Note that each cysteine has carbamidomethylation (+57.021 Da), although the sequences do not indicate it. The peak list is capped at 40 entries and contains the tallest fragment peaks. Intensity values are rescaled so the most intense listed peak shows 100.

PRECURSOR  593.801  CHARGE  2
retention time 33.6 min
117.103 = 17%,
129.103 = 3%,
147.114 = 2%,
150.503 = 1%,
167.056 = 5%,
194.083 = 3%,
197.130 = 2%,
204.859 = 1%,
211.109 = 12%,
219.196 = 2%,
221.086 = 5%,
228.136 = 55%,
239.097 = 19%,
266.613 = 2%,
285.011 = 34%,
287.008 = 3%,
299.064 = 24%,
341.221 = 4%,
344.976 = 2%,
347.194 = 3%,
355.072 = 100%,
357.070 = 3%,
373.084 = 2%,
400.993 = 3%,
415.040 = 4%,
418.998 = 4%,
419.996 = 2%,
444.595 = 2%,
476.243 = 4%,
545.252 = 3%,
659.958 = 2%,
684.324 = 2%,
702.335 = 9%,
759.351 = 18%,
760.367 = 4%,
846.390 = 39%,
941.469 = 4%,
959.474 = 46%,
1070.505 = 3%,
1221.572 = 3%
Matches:
1. VQLSGPQ[Deamidated]EAEK	99%
Modified residues: deamidation on Q7
Formula: C50H83N13O20
Intensity explained: 45%
From protein: COP9 signalosome complex subunit 3 (COPS3, Q9UNS2)
Residues: 326-336
Protein's organism: Homo sapiens
Observed mass: 1185.587 Da
Order not shown by the fragments: V1-Q2, P6-Q7, A9-E10
Identified fragments: 129.103 = y1-H2O, 147.114 = y1, 211.109 = b2-NH3, 228.136 = b2, 341.221 = b3, 347.194 = y3, 476.243 = y4, 684.324 = y6-H2O, 702.335 = y6, 759.351 = y7, 846.390 = y8, 941.469 = y9-H2O, 959.474 = y9, 1070.505 = y10-NH3

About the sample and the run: Derived from Homo sapiens. Enzyme: trypsin. The fragmentation method was HCD.